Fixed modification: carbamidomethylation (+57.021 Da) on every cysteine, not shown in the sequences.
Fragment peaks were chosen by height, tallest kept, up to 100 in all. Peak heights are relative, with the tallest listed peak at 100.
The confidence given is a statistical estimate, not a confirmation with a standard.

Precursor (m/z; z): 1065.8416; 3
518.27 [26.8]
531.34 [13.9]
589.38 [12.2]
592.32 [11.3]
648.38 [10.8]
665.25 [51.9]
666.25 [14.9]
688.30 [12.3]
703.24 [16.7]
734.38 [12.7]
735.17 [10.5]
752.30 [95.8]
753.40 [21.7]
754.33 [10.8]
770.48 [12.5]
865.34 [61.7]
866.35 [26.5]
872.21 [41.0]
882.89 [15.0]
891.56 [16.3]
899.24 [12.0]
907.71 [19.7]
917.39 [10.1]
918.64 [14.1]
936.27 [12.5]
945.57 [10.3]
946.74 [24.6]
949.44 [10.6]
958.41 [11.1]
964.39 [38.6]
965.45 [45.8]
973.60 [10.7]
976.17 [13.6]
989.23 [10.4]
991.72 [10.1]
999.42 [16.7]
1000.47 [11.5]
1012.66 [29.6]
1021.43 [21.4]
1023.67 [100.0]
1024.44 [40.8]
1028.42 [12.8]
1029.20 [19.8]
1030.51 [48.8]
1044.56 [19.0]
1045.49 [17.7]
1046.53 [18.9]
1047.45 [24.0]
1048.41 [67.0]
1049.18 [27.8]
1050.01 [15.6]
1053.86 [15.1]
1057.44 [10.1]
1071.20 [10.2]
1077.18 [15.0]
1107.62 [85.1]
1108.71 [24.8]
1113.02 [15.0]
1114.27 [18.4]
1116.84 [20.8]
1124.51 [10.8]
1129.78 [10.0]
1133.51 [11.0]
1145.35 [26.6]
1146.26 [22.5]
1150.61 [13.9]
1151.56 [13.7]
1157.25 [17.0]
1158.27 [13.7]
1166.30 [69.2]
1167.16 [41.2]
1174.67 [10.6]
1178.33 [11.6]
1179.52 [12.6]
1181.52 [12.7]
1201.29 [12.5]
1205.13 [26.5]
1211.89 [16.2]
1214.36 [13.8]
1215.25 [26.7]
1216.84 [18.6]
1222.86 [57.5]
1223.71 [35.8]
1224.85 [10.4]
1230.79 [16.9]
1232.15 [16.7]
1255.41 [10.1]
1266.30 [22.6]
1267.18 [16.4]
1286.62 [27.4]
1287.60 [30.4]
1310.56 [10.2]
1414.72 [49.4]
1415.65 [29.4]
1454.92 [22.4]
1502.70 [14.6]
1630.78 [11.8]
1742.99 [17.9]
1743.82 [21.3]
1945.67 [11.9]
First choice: [Gln->pyro-Glu]-QLYEEEIRELQSQISDTSVVLSM[Oxidation]DNNR (prob. 90%)
Mods: cyclisation to pyroglutamate on the N-terminus and oxidation on M23 | Molecular formula: C133H215N37O52S | Monoisotopic mass: 3194.5038 Da | Precursor error: -0.2 ppm | Taxon: Equus caballus | Measured neutral mass: 3194.503 Da | Residues whose order the peaks leave open: Q1-R8, E9-L10, S12-I14, S15-T17, S18-V19, D24-R27
Ions assigned: [(518.27, "y4"), (665.25, "y5"), (666.25, "y5+i"), (752.30, "y6"), (753.40, "y6+i"), (865.34, "y7"), (866.35, "y7+i"), (872.21, "b14(2+)"), (891.56, "y16(2+)"), (964.39, "y8"), (1023.67, "b17(2+)"), (1044.56, "b8"), (1046.53, "y9-NH3"), (1107.62, "b19-H2O(2+)"), (1116.84, "b19(2+)"), (1133.51, "y10-NH3"), (1150.61, "y10"), (1157.25, "b20-H2O(2+)"), (1166.30, "b20(2+)"), (1222.86, "b21(2+)"), (1266.30, "b22(2+)"), (1286.62, "b10"), (1414.72, "b11"), (1415.65, "b11+i"), (1742.99, "b14"), (1743.82, "b14+i")]

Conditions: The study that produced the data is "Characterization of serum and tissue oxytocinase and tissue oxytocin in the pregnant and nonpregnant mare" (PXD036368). The sample derives from Equus caballus. The sample was digested using trypsin. Which instrument? Orbitrap Fusion. Fragments were measured at unit resolution, so match them within 0.5 m/z.